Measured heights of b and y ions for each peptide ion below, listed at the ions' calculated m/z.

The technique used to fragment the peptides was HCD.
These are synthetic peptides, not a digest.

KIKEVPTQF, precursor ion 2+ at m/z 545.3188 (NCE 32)
[166.086, 49] "y_1"
[242.186, 10] "b_2"
[294.145, 31] "y_2"
[348.226, 15] "b_6++"
[370.281, 13] "b_3"
[395.193, 9] "y_3"
[398.750, 24] "b_7++"
[462.779, 43] "b_8++"
[492.245, 70] "y_4"
[499.324, 12] "b_4"
[591.314, 9] "y_5"
[598.392, 100] "b_5"
[695.445, 13] "b_6"
[796.493, 55] "b_7"
[848.451, 20] "y_7"
[924.551, 25] "b_8"
[961.535, 11] "y_8"

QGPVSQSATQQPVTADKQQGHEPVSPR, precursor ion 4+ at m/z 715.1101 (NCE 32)
[175.119, 1] "y_1"
[186.087, 3] "b_2"
[272.172, 5] "y_2"
[278.166, 1] "y_5++"
[283.140, 3] "b_3"
[359.204, 5] "y_3"
[382.208, 5] "b_4"
[469.241, 2] "b_5"
[517.262, 3] "y_14+++"
[555.325, 33] "y_5"
[582.636, 13] "y_16+++"
[597.299, 3] "b_6"
[631.834, 10] "y_11++"
[684.367, 9] "y_6"
[689.347, 5] "y_12++"
[701.691, 1] "y_19+++"
[724.866, 9] "y_13++"
[725.370, 7] "y_20+++"
[754.380, 2] "y_21+++"
[755.368, 5] "b_8"
[775.390, 33] "y_14++"
[821.426, 5] "y_7"
[824.924, 10] "y_15++"
[826.077, 2] "y_23+++"
[856.416, 3] "b_9"
[873.450, 100] "y_16++"
[878.448, 8] "y_8"
[937.479, 4] "y_17++"
[984.474, 6] "b_10"
[1001.509, 2] "y_18++"
[1006.506, 5] "y_9"
[1052.032, 3] "y_19++"
[1112.533, 3] "b_11"
[1131.067, 3] "y_21++"
[1134.565, 4] "y_10"
[1262.660, 2] "y_11"
[1377.687, 2] "y_12"
[1549.772, 1] "y_14"

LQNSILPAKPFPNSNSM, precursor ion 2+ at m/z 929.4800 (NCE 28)
[237.090, 6] "y_2"
[242.150, 28] "b_2"
[356.193, 10] "b_3"
[443.225, 13] "b_4"
[556.309, 18] "b_5"
[649.261, 25] "y_6"
[669.393, 10] "b_6"
[893.382, 18] "y_8"
[1021.477, 11] "y_9"
[1092.514, 4] "y_10"
[1189.567, 100] "y_11"
[1209.699, 5] "b_11"
[1302.651, 42] "y_12"
[1415.735, 8] "y_13"
[1616.810, 7] "y_15"

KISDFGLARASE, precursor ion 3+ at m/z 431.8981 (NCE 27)
[148.060, 12] "y_1"
[235.092, 4] "y_2"
[242.186, 2] "b_2"
[267.138, 2] "y_5++"
[296.160, 1] "b_5++"
[323.680, 9] "y_6++"
[324.671, 3] "b_6++"
[352.190, 2] "y_7++"
[444.245, 36] "b_4"
[462.231, 14] "y_4"
[494.782, 5] "b_9++"
[530.301, 4] "b_10++"
[533.268, 100] "y_5"
[573.817, 8] "b_11++"
[591.314, 7] "b_5"
[646.352, 19] "y_6"
[648.335, 46] "b_6"
[703.373, 17] "y_7"
[761.419, 5] "b_7"

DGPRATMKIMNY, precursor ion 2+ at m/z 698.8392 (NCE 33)
[173.056, 3] "b_2"
[182.081, 67] "y_1"
[270.108, 2] "b_3"
[296.124, 100] "y_2"
[426.210, 10] "b_4"
[427.165, 32] "y_3"
[429.219, 28] "b_8++"
[485.761, 83] "b_9++"
[497.247, 8] "b_5"
[540.249, 4] "y_4"
[551.281, 65] "b_10++"
[598.294, 20] "b_6"
[608.302, 21] "b_11++"
[641.326, 99] "y_11++"
[668.344, 8] "y_5"
[729.335, 86] "b_7"
[857.430, 79] "b_8"
[970.514, 43] "b_9"
[1101.554, 23] "b_10"

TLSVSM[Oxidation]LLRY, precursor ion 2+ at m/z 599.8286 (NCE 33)
[182.081, 3] "y_1"
[215.139, 40] "b_2"
[302.171, 15] "b_3"
[338.182, 16] "y_2"
[399.713, 4] "y_6++"
[451.266, 10] "y_3"
[564.350, 11] "y_4"
[711.386, 10] "y_5"
[798.418, 65] "y_6"
[897.486, 20] "y_7"
[984.518, 100] "y_8"

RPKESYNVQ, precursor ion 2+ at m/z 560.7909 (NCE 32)
[147.076, 100] "y_1"
[246.145, 32] "y_2"
[254.161, 16] "b_2"
[381.201, 3] "b_6++"
[382.256, 5] "b_3"
[438.222, 18] "b_7++"
[487.756, 37] "b_8++"
[511.299, 9] "b_4"
[598.331, 8] "b_5"
[761.394, 21] "b_6"
[867.421, 2] "y_7"
[875.437, 99] "b_7"
[974.505, 58] "b_8"

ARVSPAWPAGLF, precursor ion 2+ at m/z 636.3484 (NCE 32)
[166.086, 18] "y_1"
[279.170, 7] "y_2"
[336.192, 2] "y_3"
[384.711, 7] "b_7++"
[414.246, 4] "b_4"
[433.238, 6] "b_8++"
[497.267, 5] "b_10++"
[504.282, 30] "y_5"
[582.336, 23] "b_6"
[690.361, 3] "y_6"
[768.415, 100] "b_7"
[936.505, 14] "b_9"
[993.526, 59] "b_10"
[1106.611, 8] "b_11"

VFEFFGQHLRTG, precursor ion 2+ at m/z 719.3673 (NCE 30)
[247.144, 76] "b_2"
[333.188, 33] "y_3"
[376.187, 56] "b_3"
[384.709, 5] "y_7++"
[446.272, 27] "y_4"
[458.243, 24] "y_8++"
[523.255, 16] "b_4"
[531.778, 50] "y_9++"
[583.331, 41] "y_5"
[596.299, 47] "y_10++"
[631.327, 14] "b_10++"
[669.833, 52] "y_11++"
[670.324, 23] "b_5"
[681.851, 4] "b_11++"
[711.390, 16] "y_6"
[768.411, 100] "y_7"
[915.480, 98] "y_8"
[992.462, 6] "b_8"
[1062.548, 66] "y_9"
[1105.547, 5] "b_9"
[1191.591, 60] "y_10"
[1338.659, 6] "y_11"

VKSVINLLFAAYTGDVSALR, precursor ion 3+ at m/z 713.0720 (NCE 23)
[175.119, 8] "y_1"
[228.171, 2] "b_2"
[288.203, 2] "y_2"
[359.240, 6] "y_3"
[377.745, 2] "b_7++"
[409.722, 9] "y_8++"
[434.287, 4] "b_8++"
[446.272, 22] "y_4"
[491.254, 18] "y_9++"
[507.821, 2] "b_9++"
[526.772, 2] "y_10++"
[527.355, 2] "b_5"
[543.340, 7] "b_10++"
[545.341, 12] "y_5"
[562.291, 3] "y_11++"
[578.858, 14] "b_11++"
[635.825, 7] "y_12++"
[641.398, 2] "b_6"
[660.367, 24] "y_6"
[710.914, 15] "b_13++"
[717.389, 100] "y_7"
[739.424, 2] "b_14++"
[754.482, 10] "b_7"
[796.938, 6] "b_15++"
[818.437, 76] "y_8"
[846.472, 2] "b_16++"
[867.566, 13] "b_8"
[889.988, 2] "b_17++"
[925.507, 5] "b_18++"
[955.523, 5] "y_18++"
[981.500, 43] "y_9"
[1014.635, 10] "b_9"
[1052.537, 20] "y_10"
[1085.672, 10] "b_10"
[1123.574, 7] "y_11"
[1156.709, 20] "b_11"
[1270.643, 6] "y_12"
[1319.772, 5] "b_12"

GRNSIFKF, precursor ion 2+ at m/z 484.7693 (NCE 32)
[166.086, 17] "y_1"
[214.130, 3] "b_2"
[294.181, 20] "y_2"
[328.173, 1] "b_3"
[415.205, 15] "b_4"
[441.250, 3] "y_3"
[528.289, 55] "b_5"
[675.357, 100] "b_6"
[803.452, 13] "b_7"

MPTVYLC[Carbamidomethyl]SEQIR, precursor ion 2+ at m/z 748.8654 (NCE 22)
[175.119, 13] "y_1"
[229.101, 11] "b_2"
[288.203, 5] "y_2"
[330.148, 16] "b_3"
[416.262, 6] "y_3"
[429.217, 34] "b_4"
[534.761, 9] "y_8++"
[545.304, 7] "y_4"
[592.280, 17] "b_5"
[632.336, 21] "y_5"
[634.819, 9] "y_10++"
[683.345, 76] "y_11++"
[705.364, 17] "b_6"
[792.367, 58] "y_6"
[865.395, 7] "b_7"
[905.451, 50] "y_7"
[952.427, 5] "b_8"
[1068.514, 100] "y_8"
[1167.583, 17] "y_9"
[1268.630, 25] "y_10"
[1365.683, 4] "y_11"

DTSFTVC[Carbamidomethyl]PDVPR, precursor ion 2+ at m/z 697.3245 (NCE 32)
[175.119, 7] "y_1"
[217.082, 12] "b_2"
[272.172, 38] "y_2"
[304.114, 7] "b_3"
[371.240, 38] "y_3"
[372.179, 8] "y_6++"
[451.182, 3] "b_4"
[486.267, 4] "y_4"
[545.771, 2] "y_9++"
[552.230, 7] "b_5"
[583.320, 67] "y_5"
[651.298, 1] "b_6"
[743.350, 100] "y_6"
[842.419, 63] "y_7"
[943.467, 79] "y_8"
[1090.535, 21] "y_9"
[1177.567, 11] "y_10"

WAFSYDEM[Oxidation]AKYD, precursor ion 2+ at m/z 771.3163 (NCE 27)
[258.124, 100] "b_2"
[297.108, 25] "y_2"
[405.192, 19] "b_3"
[425.203, 17] "y_3"
[492.224, 5] "b_4"
[496.240, 10] "y_4"
[642.758, 11] "y_10++"
[643.276, 9] "y_5"
[704.798, 5] "b_11++"
[772.318, 10] "y_6"
[887.345, 23] "y_7"
[1050.408, 27] "y_8"
[1137.440, 57] "y_9"
[1245.525, 5] "b_10"
[1284.509, 71] "y_10"
[1355.546, 19] "y_11"